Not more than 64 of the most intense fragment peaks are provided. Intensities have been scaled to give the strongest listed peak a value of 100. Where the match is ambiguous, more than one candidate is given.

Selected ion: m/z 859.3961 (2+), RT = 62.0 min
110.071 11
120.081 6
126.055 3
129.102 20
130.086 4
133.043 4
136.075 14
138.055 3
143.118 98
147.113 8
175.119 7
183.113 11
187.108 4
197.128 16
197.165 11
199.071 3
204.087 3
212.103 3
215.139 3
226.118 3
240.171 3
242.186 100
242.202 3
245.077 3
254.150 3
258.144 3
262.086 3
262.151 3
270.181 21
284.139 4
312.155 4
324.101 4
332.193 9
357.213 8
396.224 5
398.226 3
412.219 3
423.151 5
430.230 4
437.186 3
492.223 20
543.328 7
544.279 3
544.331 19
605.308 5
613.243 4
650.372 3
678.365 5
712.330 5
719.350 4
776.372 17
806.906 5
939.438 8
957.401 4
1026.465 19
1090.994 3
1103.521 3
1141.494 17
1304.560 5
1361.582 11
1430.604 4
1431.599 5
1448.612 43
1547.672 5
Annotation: 147.113 [y1], 332.193 [y3], 492.223 [y4], 605.308 [y5], 719.350 [y6], 776.372 [y7], 939.438 [y8], 1026.465 [y9], 1141.494 [y10], 1304.560 [y11], 1361.582 [y12], 1448.612 [y13], 1547.672 [y14], 270.181 [b2], 357.213 [b3], 129.102 [y1-H2O], 130.086 [y1-NH3], 258.144 [y2-NH3], 1430.604 [y13-H2O], 396.224 [b4-H2O], 143.118 [a1], 242.186 [a2], 187.108 [internal-VS], 423.151 [internal-SGYD], 133.043 [imm C(cam)], 136.075 [imm Y], 1431.599 [y13-H2O 13C]
Top hit: (+57.02)-LVSGYDSYGNIC(+57.02)GQK [75%]
Measured neutral mass: 1716.778 Da

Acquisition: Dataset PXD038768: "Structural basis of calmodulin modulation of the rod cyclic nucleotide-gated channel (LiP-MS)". Source species: Bos taurus. The sample: material: rod outer segment membranes. Digestion of the proteins employed trypsin. MS2 spectra: HCD, acquired on Orbitrap Exploris 480.